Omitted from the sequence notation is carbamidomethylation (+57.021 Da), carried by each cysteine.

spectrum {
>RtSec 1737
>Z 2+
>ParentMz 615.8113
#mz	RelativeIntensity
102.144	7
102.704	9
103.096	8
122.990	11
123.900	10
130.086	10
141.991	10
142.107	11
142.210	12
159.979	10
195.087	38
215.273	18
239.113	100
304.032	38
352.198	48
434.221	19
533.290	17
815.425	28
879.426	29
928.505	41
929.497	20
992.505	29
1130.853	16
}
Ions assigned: y1-NH3+ 130.09; b2+ 239.11; b3+ 352.20; y4+ 434.22; y5+ 533.29; y8-CH4SO+ 815.43; y8+ 879.43; y9-CH4SO+ 928.51; y9+ 992.51
Putative peptide: THIAQM(+15.99)VESAK
How sure: probable
Alternatives: none
Mass error: +0.5 ppm; Matched intensity: 59%; Cleavages seen: 4 of 10; From protein: Glutamine--fructose-6-phosphate aminotransferase [isomerizing] (glmS, A0AAI8MKF6); Protein positions: 425-435; Order not fixed by the main ion series: T1-H2, A4-M6, E8-K11

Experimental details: organism=Helicobacter cinaedi CCUG 18818 = ATCC BAA-847. Experimental condition: strain: ATCC BAA-847. Digestion enzyme: trypsin. Instrument: Q Exactive HF.